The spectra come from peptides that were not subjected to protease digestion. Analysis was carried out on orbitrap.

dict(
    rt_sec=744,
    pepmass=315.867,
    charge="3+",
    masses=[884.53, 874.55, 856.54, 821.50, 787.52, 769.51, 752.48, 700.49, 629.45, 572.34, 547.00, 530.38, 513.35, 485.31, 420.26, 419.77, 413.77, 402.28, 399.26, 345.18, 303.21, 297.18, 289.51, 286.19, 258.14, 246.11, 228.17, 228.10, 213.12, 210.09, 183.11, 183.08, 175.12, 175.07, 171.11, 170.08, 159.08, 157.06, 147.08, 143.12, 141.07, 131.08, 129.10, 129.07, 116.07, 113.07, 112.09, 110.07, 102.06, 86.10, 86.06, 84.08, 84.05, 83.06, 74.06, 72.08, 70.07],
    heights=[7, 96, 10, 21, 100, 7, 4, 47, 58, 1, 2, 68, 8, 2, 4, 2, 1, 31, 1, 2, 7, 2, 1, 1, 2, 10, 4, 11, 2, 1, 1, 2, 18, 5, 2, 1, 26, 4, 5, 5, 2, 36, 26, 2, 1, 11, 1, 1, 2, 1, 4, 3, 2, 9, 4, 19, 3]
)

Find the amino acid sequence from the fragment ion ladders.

Precursor record: m/z 315.867 | charge 3+ | neutral mass 944.579 Da.

Starting from water plus a proton (19.018), the y series reads from the C-terminus:
y1 175.12: +156.10 = R
y2 303.21: +128.09 = K
y3 402.28: +99.07 = V
y4 530.38: +128.10 = K
y5 629.45: +99.07 = V
y6 700.49: +71.04 = A
y7 787.52: +87.03 = S
y8 874.55: +87.03 = S
Interval from the last y ion to the full peptide (MH+): 71.04 = A

Series: b; read from: N-terminus; start: a proton (1.007):
b2 159.08: +158.07 = possibly A + S, or G + T
b3 246.11: +87.03 = S

Sequence matched: ASSAVKVKR (theoretical mass 944.577 Da).

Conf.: high
Peak annotations:
m/z 72.08: Imm-V
m/z 84.08: Imm-K-NH3
m/z 112.09: Imm-R-NH3
m/z 131.08: a2
m/z 141.07: b2-H2O
m/z 143.12: int. AV-CO
m/z 147.08: int. SS-CO
m/z 157.06: int. SS-H2O
m/z 159.08: b2
m/z 171.11: int. AV
m/z 175.07: int. SS
m/z 175.12: y1
m/z 228.10: b3-H2O
m/z 228.17: int. VK
m/z 246.11: b3
m/z 258.14: int. SAV
m/z 286.19: y2-NH3
m/z 303.21: y2
m/z 345.18: int. SSAV
m/z 402.28: y3
m/z 513.35: y4-NH3
m/z 530.38: y4
m/z 629.45: y5
m/z 700.49: y6
m/z 769.51: y7-H2O
m/z 787.52: y7
m/z 856.54: y8-H2O
m/z 874.55: y8